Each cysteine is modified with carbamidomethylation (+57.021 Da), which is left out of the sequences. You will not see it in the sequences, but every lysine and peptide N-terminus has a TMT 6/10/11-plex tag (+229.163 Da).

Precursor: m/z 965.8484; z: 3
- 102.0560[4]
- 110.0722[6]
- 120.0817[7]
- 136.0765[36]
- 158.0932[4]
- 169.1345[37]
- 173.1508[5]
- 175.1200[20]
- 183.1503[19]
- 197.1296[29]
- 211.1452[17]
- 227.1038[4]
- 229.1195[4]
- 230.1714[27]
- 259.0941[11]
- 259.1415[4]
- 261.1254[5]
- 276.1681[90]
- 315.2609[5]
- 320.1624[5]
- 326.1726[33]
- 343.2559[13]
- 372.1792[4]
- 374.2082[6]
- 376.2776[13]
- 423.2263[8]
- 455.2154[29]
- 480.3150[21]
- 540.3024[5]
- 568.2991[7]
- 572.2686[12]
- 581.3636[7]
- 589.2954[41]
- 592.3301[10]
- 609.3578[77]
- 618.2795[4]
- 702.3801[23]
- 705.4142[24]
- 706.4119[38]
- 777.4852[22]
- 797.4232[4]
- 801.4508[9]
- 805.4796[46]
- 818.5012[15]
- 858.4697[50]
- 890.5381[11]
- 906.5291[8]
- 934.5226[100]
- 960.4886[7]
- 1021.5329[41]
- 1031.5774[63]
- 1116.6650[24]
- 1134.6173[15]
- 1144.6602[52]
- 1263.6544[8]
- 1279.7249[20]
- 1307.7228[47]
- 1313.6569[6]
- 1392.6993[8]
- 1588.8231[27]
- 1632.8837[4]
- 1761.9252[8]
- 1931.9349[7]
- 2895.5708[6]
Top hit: LHEPVEPLYPVEELYGVIPTDTR
Assignment confidence: near certain
Mods: only the fixed ones
Share of listed intensity explained: 91%
Cleavages seen: 19 of 22
Order not shown by the fragments: P10-V11, P19-D21
Assigned peaks: 934.5226 -> b6, 276.1681 -> y2, 609.3578 -> b3, 1031.5774 -> b7, 1144.6602 -> b8, 858.4697 -> y8, 1307.7228 -> b9, 805.4796 -> b5, 1021.5329 -> y9, 589.2954 -> y5, 706.4119 -> b4, 169.1345 -> PV-28 internal, 136.0765 -> Imm-Y, 326.1726 -> EPV internal, 197.1296 -> PV internal, 455.2154 -> EPVE internal, 1588.8231 -> y14, 230.1714 -> tag ion, 1116.6650 -> a8, 702.3801 -> y6, 777.4852 -> a5, 480.3150 -> b2, 175.1200 -> y1, 1279.7249 -> a9, 183.1503 -> PL-28 internal, 211.1452 -> PL internal, 1134.6173 -> y10, 343.2559 -> b1, 572.2686 -> y5-17, 259.0941 -> EE internal, 801.4508 -> y7, 1392.6993 -> y12, 1263.6544 -> y11, 1761.9252 -> b13, 423.2263 -> PVEP internal, 906.5291 -> a6, 568.2991 -> PVEEL internal, 581.3636 -> a3, 374.2082 -> PLY internal, 110.0722 -> Imm-H, 261.1254 -> YP internal, 315.2609 -> a1, 320.1624 -> YGV internal, 158.0932 -> y1-17, 259.1415 -> y2-17, 372.1792 -> EEL internal, 227.1038 -> EP internal, 102.0560 -> Imm-E, 1632.8837 -> b12, 229.1195 -> VE internal

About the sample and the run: Species sampled: Cupriavidus necator H16. The sample: strain: H16; material: cells. Peptides were generated by digestion with trypsin. Data were collected on Q Exactive. The software merged each recognised isotope cluster into one peak at charge 1.